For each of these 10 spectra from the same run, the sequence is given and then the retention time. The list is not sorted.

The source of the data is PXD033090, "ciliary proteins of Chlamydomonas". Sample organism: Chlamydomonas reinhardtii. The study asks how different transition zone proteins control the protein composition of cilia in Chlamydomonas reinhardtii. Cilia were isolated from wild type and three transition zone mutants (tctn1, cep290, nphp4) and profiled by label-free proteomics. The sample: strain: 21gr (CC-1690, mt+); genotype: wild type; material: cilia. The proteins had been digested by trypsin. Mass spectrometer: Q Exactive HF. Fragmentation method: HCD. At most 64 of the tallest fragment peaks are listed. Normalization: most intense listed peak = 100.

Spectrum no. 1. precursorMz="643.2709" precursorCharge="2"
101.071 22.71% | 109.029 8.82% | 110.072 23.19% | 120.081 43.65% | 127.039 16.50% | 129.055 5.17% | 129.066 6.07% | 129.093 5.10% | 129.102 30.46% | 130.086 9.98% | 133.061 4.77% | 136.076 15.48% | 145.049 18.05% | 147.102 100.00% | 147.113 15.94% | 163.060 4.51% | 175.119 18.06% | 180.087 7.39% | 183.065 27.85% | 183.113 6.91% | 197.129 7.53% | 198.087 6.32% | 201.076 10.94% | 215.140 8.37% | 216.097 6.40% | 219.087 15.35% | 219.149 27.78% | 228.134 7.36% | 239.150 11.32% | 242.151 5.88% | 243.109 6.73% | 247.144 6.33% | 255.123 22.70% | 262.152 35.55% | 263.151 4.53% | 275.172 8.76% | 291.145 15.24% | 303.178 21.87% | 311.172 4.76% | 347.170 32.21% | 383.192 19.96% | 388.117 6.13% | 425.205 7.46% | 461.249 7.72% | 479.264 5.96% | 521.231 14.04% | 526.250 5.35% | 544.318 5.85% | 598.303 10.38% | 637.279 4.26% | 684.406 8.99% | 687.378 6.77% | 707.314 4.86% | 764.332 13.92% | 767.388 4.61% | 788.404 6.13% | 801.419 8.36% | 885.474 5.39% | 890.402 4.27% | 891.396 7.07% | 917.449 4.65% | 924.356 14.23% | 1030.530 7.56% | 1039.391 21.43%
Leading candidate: VFDC(cam)GWSGDSR
Assignment confidence: near certain
What each peak is:
ion	m/z
y1	175.119
y2	262.152
y5	521.231
y6	707.314
y7	764.332
y8	924.356
y9	1039.391
b2	247.144
a2	219.149
immonium F	120.081
Retention time: 43.8 min

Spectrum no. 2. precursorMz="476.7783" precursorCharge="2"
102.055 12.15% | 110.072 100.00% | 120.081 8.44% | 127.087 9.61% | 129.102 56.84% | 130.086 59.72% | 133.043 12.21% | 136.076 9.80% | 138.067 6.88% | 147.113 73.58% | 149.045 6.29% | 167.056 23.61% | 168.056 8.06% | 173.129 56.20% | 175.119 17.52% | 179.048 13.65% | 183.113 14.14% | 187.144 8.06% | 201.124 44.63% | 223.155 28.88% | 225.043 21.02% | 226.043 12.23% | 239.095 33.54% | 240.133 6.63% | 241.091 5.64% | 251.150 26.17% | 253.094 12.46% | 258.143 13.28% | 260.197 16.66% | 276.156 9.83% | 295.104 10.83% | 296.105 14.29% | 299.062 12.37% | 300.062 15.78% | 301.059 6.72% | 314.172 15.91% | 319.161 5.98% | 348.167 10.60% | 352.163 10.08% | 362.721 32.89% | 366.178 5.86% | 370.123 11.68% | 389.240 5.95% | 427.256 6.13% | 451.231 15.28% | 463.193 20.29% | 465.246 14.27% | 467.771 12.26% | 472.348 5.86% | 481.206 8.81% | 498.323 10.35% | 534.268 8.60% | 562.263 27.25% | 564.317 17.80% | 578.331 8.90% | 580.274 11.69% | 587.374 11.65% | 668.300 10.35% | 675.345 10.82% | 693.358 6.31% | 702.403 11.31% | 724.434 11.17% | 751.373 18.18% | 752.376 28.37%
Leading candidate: EVHDVLLK
Assignment confidence: very likely
What each peak is:
ion	m/z
y1	147.113
y2	260.197
y4	472.348
y5	587.374
y6	724.434
y6 2+	362.721
b3	366.178
b4	481.206
b5	580.274
b6	693.358
y1-H2O	129.102
y1-NH3	130.086
b3-H2O	348.167
b4-H2O	463.193
b5-H2O	562.263
b6-H2O	675.345
a1	102.055
a2	201.124
precursor-H2O 2+	467.771
int HD	253.094
int VHD	352.163
int HDVL	465.246
immonium H	110.072
Apparently also in the isolation window: HLAEIIEK (2+, m/z 476.78): b2 251.150, y2 276.156, y3 389.240, b4 451.231, b5 564.317, y6 702.403
Retention time: 18.3 min

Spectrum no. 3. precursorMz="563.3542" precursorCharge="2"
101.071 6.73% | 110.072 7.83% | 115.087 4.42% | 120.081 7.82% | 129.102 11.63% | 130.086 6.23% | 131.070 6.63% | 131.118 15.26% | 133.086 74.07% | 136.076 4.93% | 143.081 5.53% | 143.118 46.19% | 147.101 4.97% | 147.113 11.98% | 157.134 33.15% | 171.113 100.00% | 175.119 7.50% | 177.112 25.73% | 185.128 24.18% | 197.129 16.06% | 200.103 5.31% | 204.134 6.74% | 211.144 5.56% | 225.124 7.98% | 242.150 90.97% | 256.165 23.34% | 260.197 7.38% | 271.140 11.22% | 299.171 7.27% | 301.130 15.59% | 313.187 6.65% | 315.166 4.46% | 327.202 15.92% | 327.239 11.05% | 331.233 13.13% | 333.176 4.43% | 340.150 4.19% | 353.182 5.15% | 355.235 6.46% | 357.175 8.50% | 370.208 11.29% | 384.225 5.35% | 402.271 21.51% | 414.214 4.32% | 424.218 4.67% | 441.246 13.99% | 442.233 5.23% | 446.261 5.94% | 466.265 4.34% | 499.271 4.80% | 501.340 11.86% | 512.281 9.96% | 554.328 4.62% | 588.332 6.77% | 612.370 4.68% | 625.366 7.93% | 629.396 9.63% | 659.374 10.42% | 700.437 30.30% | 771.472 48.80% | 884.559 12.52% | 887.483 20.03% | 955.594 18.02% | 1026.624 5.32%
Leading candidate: VAALAAQVAALK
Assignment confidence: near certain
What each peak is:
ion	m/z
y1	147.113
y2	260.197
y3	331.233
y4	402.271
y5	501.340
y6	629.396
y7	700.437
y8	771.472
y9	884.559
y10	955.594
y11	1026.624
b2	171.113
b3	242.150
b4	355.235
b7	625.366
y1-H2O	129.102
y1-NH3	130.086
y6-NH3	612.370
a2	143.118
a4	327.239
int AA-CO	115.087
int AA	143.081
int AL-CO	157.134
int AL	185.128
int AQ	200.103
int AAL	256.165
int AAQ	271.140
int AQV	299.171
int AALA	327.202
int AAQV	370.208
int LAAQ	384.225
immonium Q	101.071
Retention time: 89.0 min

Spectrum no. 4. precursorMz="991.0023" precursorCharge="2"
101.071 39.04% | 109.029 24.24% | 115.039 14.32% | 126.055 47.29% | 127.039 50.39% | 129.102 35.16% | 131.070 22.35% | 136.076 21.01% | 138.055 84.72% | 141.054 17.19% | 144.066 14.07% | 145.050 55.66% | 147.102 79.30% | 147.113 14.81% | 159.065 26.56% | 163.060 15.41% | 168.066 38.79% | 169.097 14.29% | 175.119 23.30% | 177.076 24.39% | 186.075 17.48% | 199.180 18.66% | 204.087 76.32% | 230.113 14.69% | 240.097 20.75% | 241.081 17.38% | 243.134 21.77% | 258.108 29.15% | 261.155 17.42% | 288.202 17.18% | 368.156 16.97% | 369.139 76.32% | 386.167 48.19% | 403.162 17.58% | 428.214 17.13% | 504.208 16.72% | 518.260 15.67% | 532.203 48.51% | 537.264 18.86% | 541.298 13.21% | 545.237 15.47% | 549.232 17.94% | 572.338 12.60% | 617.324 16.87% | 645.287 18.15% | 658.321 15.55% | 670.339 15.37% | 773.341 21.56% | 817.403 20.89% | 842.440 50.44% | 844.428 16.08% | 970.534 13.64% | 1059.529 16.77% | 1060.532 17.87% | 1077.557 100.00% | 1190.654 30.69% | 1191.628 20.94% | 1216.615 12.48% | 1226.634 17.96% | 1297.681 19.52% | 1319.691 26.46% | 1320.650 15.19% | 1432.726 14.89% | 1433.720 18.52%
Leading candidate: QEQYLEIPSDKIEFNK
Assignment confidence: near certain
What each peak is:
ion	m/z
y1	147.113
y2	261.155
y4	537.264
y9	1077.557
y10	1190.654
y11	1319.691
b2	258.108
b3	386.167
b4	549.232
y1-H2O	129.102
y9-NH3	1060.532
b2-H2O	240.097
b2-NH3	241.081
b3-H2O	368.156
b3-NH3	369.139
b4-NH3	532.203
b5-NH3	645.287
b6-H2O	773.341
a1	101.071
a2	230.113
int PSDK	428.214
int PSDKI	541.298
int PSDKIE	670.339
immonium Y	136.076
Retention time: 108.2 min

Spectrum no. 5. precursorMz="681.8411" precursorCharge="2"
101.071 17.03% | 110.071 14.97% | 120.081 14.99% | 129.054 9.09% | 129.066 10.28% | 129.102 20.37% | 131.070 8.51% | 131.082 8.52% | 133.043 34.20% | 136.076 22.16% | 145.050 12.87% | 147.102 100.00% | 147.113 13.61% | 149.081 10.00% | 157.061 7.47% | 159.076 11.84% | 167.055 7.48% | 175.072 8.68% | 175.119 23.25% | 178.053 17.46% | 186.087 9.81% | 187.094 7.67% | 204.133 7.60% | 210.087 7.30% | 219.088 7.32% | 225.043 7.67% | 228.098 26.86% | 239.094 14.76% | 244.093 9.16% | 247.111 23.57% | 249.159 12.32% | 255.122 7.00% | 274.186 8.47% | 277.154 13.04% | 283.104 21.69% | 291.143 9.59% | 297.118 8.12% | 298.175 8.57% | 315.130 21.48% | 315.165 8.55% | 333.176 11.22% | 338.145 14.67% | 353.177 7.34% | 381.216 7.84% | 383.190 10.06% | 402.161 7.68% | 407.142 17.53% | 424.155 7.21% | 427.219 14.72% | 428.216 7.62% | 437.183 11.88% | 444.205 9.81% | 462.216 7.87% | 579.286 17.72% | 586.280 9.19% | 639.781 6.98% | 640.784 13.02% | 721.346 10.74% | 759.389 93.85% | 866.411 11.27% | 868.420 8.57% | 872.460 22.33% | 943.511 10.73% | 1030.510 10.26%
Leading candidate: ASSSSALPSLEEGK
Assignment confidence: near certain
What each peak is:
ion	m/z
y1	147.113
y2	204.133
y3	333.176
y4	462.216
y7	759.389
y8	872.460
y9	943.511
b2	159.076
b11	1030.510
y1-H2O	129.102
y3-H2O	315.165
y4-H2O	444.205
b3-H2O	228.098
b4-H2O	315.130
b5-H2O	402.161
b7-H2O	586.280
a2	131.082
int LPS	298.175
int PSLE	427.219
Retention time: 43.3 min

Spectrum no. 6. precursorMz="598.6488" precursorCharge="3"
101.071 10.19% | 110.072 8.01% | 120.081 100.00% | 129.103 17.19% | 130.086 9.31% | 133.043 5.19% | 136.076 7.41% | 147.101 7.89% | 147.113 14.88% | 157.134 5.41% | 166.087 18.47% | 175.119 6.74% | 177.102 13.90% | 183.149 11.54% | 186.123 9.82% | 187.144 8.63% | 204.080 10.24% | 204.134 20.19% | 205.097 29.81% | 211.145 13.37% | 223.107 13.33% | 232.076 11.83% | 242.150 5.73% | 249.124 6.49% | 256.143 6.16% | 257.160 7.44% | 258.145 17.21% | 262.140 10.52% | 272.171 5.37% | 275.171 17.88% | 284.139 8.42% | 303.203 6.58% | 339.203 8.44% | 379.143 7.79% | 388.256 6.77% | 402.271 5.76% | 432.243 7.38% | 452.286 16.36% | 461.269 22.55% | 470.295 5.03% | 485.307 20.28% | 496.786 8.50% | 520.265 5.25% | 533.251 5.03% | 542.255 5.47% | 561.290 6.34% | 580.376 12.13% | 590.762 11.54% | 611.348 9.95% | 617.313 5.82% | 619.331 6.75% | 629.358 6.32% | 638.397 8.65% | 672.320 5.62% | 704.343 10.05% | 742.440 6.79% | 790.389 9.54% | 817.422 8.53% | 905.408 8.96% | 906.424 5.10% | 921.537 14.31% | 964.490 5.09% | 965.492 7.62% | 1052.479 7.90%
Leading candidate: KANTLTLFDTQEGIDK
Assignment confidence: near certain
What each peak is:
ion	m/z
y1	147.113
y2	262.140
y4	432.243
y5	561.290
y7	790.389
y8	905.408
y9	1052.479
b6	629.358
b7	742.440
b11 2+	617.313
y1-H2O	129.103
y1-NH3	130.086
y6-NH3	672.320
b5-NH3 2+	256.143
b6-H2O	611.348
immonium Q	101.071
immonium F	120.081
Retention time: 91.2 min

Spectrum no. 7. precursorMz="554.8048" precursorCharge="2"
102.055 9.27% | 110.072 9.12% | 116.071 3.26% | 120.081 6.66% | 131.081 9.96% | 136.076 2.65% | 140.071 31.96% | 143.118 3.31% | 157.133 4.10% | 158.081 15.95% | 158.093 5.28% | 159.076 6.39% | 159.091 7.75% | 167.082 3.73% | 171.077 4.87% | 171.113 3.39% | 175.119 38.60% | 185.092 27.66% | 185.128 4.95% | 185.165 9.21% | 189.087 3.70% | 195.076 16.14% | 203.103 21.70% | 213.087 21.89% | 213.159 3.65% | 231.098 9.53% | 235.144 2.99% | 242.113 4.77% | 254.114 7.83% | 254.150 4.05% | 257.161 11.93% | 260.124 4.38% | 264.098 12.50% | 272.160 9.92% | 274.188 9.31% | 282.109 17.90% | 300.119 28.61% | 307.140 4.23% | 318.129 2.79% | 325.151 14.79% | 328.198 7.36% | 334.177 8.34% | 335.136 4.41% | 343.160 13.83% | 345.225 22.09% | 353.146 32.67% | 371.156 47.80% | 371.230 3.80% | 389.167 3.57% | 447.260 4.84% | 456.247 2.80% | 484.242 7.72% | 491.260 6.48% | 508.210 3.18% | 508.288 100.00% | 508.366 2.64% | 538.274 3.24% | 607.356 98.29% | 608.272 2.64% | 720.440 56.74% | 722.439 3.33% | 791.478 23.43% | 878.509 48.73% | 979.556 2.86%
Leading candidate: ETSALVYAVR
Assignment confidence: near certain
What each peak is:
ion	m/z
y1	175.119
y2	274.188
y3	345.225
y4	508.288
y5	607.356
y6	720.440
y7	791.478
y8	878.509
y9	979.556
b2	231.098
b3	318.129
b4	389.167
y1-NH3	158.093
y2-NH3	257.161
y3-NH3	328.198
y4-NH3	491.260
b2-H2O	213.087
b3-H2O	300.119
b4-H2O	371.156
b5-H2O	484.242
a1	102.055
a2	203.103
int SA-CO	131.081
int AV-CO	143.118
int AL-CO	157.133
int SA	159.076
int TS-H2O	171.077
int AV	171.113
int AL	185.128
int LV-CO	185.165
int TS	189.087
int LV	213.159
int TSA-H2O	242.113
int SAL-H2O	254.150
int TSA	260.124
int SAL	272.160
int VYA	334.177
int SALV	371.230
int ALVY	447.260
immonium Y	136.076
Retention time: 56.5 min

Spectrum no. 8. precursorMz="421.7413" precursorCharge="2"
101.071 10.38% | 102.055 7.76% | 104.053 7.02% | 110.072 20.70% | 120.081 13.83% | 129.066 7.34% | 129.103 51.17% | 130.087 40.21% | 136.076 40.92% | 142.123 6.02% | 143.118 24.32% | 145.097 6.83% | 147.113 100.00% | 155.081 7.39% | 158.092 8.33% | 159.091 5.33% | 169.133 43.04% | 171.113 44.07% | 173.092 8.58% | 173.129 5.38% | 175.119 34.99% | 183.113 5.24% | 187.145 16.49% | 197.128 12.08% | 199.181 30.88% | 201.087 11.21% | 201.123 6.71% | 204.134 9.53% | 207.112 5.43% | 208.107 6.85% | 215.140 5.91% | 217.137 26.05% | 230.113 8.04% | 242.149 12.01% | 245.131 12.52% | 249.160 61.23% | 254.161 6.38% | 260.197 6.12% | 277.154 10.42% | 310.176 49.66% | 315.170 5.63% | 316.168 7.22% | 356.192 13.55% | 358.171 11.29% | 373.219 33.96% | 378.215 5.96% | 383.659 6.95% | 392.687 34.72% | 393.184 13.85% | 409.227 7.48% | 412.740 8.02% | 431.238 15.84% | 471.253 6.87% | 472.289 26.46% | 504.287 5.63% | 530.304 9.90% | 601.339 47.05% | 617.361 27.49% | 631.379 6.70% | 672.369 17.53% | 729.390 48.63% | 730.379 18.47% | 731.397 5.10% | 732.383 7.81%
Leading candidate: LGAEVPTR
Assignment confidence: near certain
What each peak is:
ion	m/z
y1	175.119
y3	373.219
y4	472.289
y6	672.369
y7	729.390
b2	171.113
b3	242.149
y1-NH3	158.092
y3-NH3	356.192
a2	143.118
precursor-H2O 2+	412.740
immonium E	102.055
Retention time: 15.4 min

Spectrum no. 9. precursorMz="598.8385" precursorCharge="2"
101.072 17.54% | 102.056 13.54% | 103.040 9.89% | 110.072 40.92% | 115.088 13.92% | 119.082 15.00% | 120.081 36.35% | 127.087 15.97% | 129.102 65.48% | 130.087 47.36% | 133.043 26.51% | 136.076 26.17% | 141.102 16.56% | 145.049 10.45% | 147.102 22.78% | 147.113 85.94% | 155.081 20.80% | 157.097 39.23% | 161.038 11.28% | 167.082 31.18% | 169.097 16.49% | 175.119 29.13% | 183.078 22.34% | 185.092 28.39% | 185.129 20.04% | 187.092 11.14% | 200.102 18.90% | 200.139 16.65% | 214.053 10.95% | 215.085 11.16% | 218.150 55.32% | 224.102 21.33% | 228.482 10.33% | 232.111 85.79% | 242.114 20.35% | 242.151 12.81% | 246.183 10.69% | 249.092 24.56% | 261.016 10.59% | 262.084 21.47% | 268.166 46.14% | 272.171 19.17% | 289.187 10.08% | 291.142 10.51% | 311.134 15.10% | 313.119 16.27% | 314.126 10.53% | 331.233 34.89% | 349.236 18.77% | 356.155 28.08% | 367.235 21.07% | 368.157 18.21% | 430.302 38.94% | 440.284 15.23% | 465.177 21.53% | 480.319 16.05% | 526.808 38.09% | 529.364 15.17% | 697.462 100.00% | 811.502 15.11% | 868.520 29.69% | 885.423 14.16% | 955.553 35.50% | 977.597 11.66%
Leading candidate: SGPSGNPAVVLAK
Assignment confidence: near certain
What each peak is:
ion	m/z
y1	147.113
y2	218.150
y3	331.233
y4	430.302
y5	529.364
y7	697.462
y7 2+	349.236
y8	811.502
y9	868.520
y10	955.553
y11 2+	526.808
b3	242.114
y1-H2O	129.102
y1-NH3	130.087
y2-H2O	200.139
b3-H2O	224.102
b4-H2O	311.134
b5-H2O	368.157
int PAV	268.166
int PSGN	356.155
int PAVV	367.235
int PAVVL	480.319
Retention time: 41.6 min

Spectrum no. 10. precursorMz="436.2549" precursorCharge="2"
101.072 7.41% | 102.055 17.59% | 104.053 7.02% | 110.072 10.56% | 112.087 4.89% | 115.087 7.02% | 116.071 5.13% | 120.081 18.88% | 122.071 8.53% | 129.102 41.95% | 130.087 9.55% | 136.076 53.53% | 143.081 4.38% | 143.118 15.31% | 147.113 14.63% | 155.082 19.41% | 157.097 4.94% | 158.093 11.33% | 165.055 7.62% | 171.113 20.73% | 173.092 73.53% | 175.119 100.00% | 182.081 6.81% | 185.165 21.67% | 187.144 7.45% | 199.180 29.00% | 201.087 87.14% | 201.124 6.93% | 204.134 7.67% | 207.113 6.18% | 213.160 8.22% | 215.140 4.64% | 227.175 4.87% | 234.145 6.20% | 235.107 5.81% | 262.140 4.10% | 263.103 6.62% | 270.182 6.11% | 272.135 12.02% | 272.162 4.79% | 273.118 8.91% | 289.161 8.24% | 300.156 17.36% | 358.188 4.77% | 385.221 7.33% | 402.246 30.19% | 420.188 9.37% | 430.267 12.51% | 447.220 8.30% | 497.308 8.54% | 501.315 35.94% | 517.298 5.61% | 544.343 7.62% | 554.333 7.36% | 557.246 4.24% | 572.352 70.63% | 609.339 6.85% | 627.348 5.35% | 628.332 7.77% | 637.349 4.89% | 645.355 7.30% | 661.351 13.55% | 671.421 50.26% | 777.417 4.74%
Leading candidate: AEVAVLNR
Assignment confidence: near certain
What each peak is:
ion	m/z
y1	175.119
y2	289.161
y3	402.246
y4	501.315
y5	572.352
y6	671.421
b2	201.087
b3	300.156
y1-NH3	158.093
y2-NH3	272.135
y3-NH3	385.221
a2	173.092
a3	272.162
int VA-CO	143.118
int VA	171.113
int VL-CO	185.165
int VL	213.160
int VAV	270.182
immonium E	102.055
immonium R-NH3	112.087
Retention time: 20.2 min